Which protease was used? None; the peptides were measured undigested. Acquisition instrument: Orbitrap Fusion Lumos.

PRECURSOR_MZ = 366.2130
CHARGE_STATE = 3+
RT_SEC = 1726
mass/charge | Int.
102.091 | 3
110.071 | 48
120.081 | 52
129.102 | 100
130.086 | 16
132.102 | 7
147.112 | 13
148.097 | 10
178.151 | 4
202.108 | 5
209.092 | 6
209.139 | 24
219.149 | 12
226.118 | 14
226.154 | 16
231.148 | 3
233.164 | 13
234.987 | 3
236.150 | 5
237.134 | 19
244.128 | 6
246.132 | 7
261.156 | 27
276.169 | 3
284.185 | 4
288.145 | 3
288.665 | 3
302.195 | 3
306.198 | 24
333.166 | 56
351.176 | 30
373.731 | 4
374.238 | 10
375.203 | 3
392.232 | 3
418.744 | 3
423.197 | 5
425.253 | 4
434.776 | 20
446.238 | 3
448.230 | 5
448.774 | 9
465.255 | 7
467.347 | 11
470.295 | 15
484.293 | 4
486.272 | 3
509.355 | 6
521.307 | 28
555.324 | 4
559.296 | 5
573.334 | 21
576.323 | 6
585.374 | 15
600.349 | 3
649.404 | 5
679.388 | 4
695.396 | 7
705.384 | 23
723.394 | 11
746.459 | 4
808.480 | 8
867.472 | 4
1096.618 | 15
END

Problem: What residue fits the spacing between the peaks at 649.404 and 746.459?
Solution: The difference is 97.055, which corresponds to proline (P), residue mass 97.053.

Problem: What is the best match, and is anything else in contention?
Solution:
1. HVNPKFLNK | firm

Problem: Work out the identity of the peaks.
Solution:
- y1 +K, 147.112
- y2 +N, 261.156
- y3 +L, 374.238
- y4 +F, 521.307
- y5 +K, 649.404
- y6 +P, 746.459
- y6^2, 373.731
- b2 +HV, 237.134
- b3 +N, 351.176
- b4 +P, 448.230
- b5 +K, 576.323
- b5^2, 288.665
- b6 +F, 723.394
- b7^2 +L, 418.744
- y1-18, 129.102
- y1-17, 130.086
- y2-17, 244.128
- b3-18, 333.166
- b5-17, 559.296
- b6-18, 705.384
- a2, 209.139
- a6, 695.396
- precursor, 1096.618
- PK internal, 226.154
- KF internal, 276.169
- FLN internal, 375.203
- PKFLN internal, 600.349
- imm. H, 110.071
- imm. F, 120.081

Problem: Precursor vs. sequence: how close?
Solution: From the calculated m/z, 366.2136, an error of -1.6 ppm follows.

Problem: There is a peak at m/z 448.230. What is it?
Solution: m/z 448.230 corresponds to b4, i.e. the first 4 residues (HVNP), charge 1+.